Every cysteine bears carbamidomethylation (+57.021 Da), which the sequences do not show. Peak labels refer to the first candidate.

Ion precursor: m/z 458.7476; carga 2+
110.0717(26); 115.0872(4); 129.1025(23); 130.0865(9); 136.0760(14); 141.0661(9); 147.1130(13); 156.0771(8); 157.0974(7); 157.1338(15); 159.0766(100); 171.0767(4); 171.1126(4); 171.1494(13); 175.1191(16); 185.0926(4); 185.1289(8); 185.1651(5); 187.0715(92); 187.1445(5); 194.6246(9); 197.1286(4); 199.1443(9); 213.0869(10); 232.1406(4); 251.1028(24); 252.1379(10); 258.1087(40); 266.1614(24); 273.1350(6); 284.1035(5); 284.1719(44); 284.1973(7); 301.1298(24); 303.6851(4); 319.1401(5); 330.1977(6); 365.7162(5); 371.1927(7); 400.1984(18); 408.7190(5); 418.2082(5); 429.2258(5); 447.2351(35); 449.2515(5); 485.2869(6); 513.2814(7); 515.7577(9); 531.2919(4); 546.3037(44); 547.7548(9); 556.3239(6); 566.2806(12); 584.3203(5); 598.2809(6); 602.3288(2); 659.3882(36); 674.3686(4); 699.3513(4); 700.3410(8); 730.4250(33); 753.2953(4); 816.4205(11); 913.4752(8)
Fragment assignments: {"110.07": "imm(H)", "129.10": "y1-H2O", "130.09": "y1-NH3", "136.08": "imm(Y)", "147.11": "y1", "157.13": "int AL-CO", "159.08": "a2", "185.13": "int AL", "187.07": "b2", "258.11": "b3", "266.16": "y2-H2O", "273.14": "int YH-CO", "284.17": "y2", "284.20": "int ALV", "301.13": "int YH", "330.20": "y5^2", "365.72": "y6^2", "371.19": "b4", "400.20": "int VYH", "429.23": "y3-H2O", "447.24": "y3", "513.28": "int LVYH", "546.30": "y4", "659.39": "y5", "730.43": "y6"}
Leading candidate: DAALVYHK (0.99)
Calculated monoisotopic mass: 915.4814 Da | Error: -0.8 ppm | Explained intensity: 70% | Observed mass: 915.481 Da | Order taken from the database: D1-A2

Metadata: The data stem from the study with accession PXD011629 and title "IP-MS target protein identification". Cleavage enzyme: trypsin. Fragmented by HCD.